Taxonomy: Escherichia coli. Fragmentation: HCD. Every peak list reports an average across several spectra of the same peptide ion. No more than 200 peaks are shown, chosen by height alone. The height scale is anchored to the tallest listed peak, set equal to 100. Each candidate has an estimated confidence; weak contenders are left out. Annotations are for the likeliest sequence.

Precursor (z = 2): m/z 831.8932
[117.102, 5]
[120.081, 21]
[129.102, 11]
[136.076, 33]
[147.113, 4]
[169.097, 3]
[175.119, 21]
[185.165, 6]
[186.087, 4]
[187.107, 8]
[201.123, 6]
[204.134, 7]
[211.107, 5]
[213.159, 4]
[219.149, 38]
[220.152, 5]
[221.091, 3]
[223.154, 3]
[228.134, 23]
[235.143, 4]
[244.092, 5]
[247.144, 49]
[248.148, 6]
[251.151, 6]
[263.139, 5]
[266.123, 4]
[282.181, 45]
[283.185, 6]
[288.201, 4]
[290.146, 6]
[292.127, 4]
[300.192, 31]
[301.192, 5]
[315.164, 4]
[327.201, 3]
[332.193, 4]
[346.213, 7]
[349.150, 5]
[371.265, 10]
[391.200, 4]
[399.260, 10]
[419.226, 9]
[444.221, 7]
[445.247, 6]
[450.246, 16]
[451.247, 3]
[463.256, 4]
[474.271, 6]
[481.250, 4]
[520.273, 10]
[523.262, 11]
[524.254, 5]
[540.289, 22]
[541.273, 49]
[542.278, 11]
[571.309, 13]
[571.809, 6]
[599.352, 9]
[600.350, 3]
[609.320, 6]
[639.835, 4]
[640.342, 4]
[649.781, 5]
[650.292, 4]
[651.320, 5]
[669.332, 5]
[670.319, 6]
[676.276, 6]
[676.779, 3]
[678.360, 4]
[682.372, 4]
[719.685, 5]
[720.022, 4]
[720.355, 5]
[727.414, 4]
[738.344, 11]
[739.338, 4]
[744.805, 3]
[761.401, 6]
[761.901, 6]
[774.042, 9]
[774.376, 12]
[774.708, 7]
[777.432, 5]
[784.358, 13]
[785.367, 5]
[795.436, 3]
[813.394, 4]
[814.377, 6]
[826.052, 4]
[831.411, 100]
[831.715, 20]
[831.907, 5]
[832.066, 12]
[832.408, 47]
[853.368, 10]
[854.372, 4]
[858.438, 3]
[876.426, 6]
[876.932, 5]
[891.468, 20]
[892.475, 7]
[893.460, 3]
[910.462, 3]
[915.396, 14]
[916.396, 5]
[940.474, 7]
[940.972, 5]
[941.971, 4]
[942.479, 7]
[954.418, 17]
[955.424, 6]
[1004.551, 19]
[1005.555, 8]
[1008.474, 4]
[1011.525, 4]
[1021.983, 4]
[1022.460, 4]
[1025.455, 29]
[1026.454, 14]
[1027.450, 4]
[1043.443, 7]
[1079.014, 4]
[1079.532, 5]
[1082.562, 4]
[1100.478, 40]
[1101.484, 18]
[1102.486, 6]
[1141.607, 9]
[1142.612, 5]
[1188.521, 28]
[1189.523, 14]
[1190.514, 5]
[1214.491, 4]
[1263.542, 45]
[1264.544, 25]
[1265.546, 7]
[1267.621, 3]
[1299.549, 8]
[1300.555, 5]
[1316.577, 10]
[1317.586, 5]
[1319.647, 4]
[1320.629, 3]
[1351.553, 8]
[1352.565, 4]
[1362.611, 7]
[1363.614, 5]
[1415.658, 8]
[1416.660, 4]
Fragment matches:
136.076	Y immonium
169.097	b2-18
175.119	y1
187.107	b2
282.181	b3-18
283.185	b3-18 iso1
290.146	y2
300.192	b3
301.192	b3 iso1
371.265	a4
399.260	b4
444.221	y4
463.256	internal SLVY
541.273	y5
542.278	y5 iso1
670.319	y6
784.358	y7
785.367	y7 iso1
915.396	y8
916.396	y8 iso1
Peptide call: VSLVYGQ(+0.98)MNEPPGN(+0.98)R
Chance of being right: 70%
Other candidates: VSLVYGQMN(+0.98)EPPGN(+0.98)R (25%)
Source protein: ATP synthase subunit beta (atpD, P0ABB4) | Location: 203-217 | Species: Escherichia coli